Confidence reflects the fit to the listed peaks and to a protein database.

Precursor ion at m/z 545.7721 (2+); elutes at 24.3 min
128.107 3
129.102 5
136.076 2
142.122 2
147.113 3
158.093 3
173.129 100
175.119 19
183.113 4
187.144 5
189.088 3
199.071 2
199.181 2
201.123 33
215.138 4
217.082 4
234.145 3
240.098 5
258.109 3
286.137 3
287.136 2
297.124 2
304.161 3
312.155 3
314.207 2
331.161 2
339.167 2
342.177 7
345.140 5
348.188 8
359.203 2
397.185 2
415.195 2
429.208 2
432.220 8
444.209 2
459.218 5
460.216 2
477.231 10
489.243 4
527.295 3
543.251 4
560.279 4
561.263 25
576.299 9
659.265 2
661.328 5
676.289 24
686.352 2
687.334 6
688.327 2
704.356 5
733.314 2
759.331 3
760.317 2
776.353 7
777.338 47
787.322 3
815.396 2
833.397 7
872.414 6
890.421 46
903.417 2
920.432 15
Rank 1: SILTDEQER, probability 99%
Molecular formula: C44H75N13O19
Monoisotopic mass: 1089.5302 Da
Bond coverage: 7 of 8
Precursor neutral mass: 1089.530 Da
Matched peaks: 158.093 (y1-NH3+) | 173.129 (a2+) | 175.119 (y1+) | 183.113 (b2-H2O+) | 187.144 (int. LT-CO) | 189.088 (int. TD-CO) | 199.071 (int. TD-H2O) | 201.123 (b2+) | 215.138 (int. LT) | 217.082 (int. TD) | 240.098 (int. EQ-H2O) | 258.109 (int. EQ) | 287.136 (y2-NH3+) | 304.161 (y2+) | 314.207 (b3+) | 415.195 (y3-NH3+) | 432.220 (y3+) | 543.251 (y4-H2O+) | 561.263 (y4+) | 659.265 (y5-NH3+) | 676.289 (y5+) | 759.331 (y6-H2O+) | 760.317 (y6-NH3+) | 777.338 (y6+) | 872.414 (y7-H2O+) | 890.421 (y7+)

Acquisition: Sample details: run type: standard. Fragmentation | HCD. Source: synthetic peptides.